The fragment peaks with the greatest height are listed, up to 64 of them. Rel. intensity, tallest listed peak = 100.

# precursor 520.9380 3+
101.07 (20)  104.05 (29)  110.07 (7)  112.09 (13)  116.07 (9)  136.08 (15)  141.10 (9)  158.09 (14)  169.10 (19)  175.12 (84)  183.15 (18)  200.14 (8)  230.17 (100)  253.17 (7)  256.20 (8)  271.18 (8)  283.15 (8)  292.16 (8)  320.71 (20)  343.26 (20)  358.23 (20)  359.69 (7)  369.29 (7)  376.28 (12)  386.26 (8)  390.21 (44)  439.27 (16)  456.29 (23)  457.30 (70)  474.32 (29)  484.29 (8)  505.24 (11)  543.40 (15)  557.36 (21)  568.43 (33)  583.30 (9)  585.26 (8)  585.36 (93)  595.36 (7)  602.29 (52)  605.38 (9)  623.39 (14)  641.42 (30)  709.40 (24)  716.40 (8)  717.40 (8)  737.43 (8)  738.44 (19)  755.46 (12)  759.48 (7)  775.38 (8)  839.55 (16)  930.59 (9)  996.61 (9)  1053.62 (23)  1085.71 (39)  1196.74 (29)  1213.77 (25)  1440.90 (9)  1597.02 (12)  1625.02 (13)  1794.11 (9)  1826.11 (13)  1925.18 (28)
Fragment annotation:
  175.12 y1
  390.21 y3
  505.24 y4
  602.29 y5
  343.26 b1
  457.30 b2
  585.36 b3
  716.40 b4
  158.09 y1-NH3
  585.26 y5-NH3
  557.36 a3
  101.07 immonium Q
  104.05 immonium M
  112.09 immonium R-NH3
  230.17 intact tag
Top hit: [+229.1629]-INQMATAPDSQR
Reliability: near certain, 99%
Other candidates: none
Modifications: a TMT 6/10/11-plex tag on the N-terminus
Chemical formula: C61[13C]4H110N19[15N]O22S
Share of listed intensity explained: 45%
Protein's organism: Homo sapiens
Residues the ladder does not order: A5-A7, S10-Q11

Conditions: Species: Homo sapiens. Conditions of this sample: strain: iPSC line with NKX2-1 GFP and SFTPC tdTomato reporters; material: iPSC-derived alveolar epithelial type 2 cells; genotype: doxycycline-inducible KRAS G12D in AAVS1; extract: whole proteome; tmt mix: doxycycline vs vehicle. The digestion used trypsin. The measurements were made on Q Exactive HF-X. Note that fragments of known charge are reported as if singly charged.